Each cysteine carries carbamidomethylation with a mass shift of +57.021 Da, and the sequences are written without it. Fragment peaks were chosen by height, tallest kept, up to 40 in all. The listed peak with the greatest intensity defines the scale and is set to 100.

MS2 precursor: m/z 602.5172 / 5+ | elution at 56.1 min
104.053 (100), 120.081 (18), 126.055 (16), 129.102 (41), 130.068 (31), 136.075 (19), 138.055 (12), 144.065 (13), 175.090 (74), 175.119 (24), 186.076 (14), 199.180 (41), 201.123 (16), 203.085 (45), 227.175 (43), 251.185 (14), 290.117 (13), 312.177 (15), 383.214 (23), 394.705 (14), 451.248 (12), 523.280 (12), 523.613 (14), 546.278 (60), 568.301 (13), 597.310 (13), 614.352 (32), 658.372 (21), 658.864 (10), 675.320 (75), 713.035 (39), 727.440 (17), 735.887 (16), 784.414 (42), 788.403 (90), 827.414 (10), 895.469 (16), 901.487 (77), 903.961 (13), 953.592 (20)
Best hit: MASPVNVKEEVKEPPGTNTVILEYAHR (prob. 0.90)
Formula: C132H214N36O42S | Theoretical neutral mass: 3007.5437 Da | Share of listed intensity explained: 69% | Cleavages seen: 11 of 26 | Precursor neutral mass: 3007.550 Da | Order not fixed by the main ion series: M1-A2, P4-E13, P15-V20
Peak identities: immonium M (104.053) | immonium Y (136.075) | a2 (175.090) | y1 (175.119) | int. IL-CO (199.180) | int. TV (201.123) | b2 (203.085) | int. IL (227.175) | b3 (290.117) | y2 (312.177) | y3 (383.214) | y6^2+ (394.705) | y7^2+ (451.248) | y14^3+ (523.280) | y14^3+ 13C (523.613) | y4 (546.278) | y5 (675.320) | y13^2+ (735.887) | y14^2+ (784.414) | y6 (788.403) | y7 (901.487)

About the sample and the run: Sample species: Homo sapiens. The sample: material: ejaculated spermatozoa. The digest was prepared with trypsin. How were the ions fragmented? By HCD.